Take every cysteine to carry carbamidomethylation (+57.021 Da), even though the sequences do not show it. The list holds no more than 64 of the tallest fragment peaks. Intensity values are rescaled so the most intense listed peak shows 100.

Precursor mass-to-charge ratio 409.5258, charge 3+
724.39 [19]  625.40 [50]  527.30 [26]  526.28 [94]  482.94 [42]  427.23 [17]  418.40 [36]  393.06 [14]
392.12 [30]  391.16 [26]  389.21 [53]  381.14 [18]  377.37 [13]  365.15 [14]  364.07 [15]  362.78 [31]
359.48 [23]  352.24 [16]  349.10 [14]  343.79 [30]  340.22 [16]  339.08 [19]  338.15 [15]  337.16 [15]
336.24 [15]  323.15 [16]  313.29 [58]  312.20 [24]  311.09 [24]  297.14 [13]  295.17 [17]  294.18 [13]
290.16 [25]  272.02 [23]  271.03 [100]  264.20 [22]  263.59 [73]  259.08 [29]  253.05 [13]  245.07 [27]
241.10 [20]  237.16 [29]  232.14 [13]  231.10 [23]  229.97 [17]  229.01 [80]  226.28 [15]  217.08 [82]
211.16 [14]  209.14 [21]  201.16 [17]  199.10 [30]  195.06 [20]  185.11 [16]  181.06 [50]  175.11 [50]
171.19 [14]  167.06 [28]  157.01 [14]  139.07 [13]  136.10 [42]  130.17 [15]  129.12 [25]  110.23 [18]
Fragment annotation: 175.11 [y1] | 245.07 [b2-NH3] | 391.16 [y6++]
Candidates:
1. M[Oxidation]NPSVVS[Phospho]QIR (30%)
2. M[Oxidation]NPS[Phospho]VVSQIR (10%)
3. none of these (60%)
Too few site-determining ions to place the modification firmly.

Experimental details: The sample originates from Homo sapiens. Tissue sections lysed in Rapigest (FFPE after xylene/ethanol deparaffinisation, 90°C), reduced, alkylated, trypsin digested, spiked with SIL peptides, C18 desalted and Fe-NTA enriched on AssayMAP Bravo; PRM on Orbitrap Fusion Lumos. Conditions of this sample: material: fresh frozen brain tissue; clinical group: normal brain. Data acquired on Orbitrap Fusion Lumos. Fragment tolerance: 0.5 m/z.